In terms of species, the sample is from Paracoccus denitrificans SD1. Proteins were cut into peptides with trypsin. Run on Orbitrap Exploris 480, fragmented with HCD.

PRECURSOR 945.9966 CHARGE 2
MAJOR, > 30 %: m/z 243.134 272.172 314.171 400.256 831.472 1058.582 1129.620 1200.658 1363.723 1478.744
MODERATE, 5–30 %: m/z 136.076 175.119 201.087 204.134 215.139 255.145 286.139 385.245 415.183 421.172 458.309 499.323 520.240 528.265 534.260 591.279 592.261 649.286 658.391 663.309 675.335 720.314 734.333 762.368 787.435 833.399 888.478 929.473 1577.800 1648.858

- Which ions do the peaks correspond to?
  y1 = 175.119, y4 = 458.309, y6 = 658.391, y7 = 787.435, y8 = 888.478, y10 = 1058.582, y11 = 1129.620, y12 = 1200.658, y13 = 1363.723, y14 = 1478.744, y15 = 1577.800, y16 = 1648.858, b2 = 243.134, b3 = 314.171, b5 = 528.265, b7 = 762.368, b8 = 833.399, a2 = 215.139, EA internal = 201.087, AVD internal = 286.139, EAVD internal = 415.183, DYAA internal = 421.172, immonium Y = 136.076

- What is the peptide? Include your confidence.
  IEAVDYAAIGTEAEGILR
Chance of being right: 99%

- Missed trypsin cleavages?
  None were missed.

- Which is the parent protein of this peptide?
  Mammalian cell entry related domain protein (Pden_2692, A1B5I5), residues 546 to 563.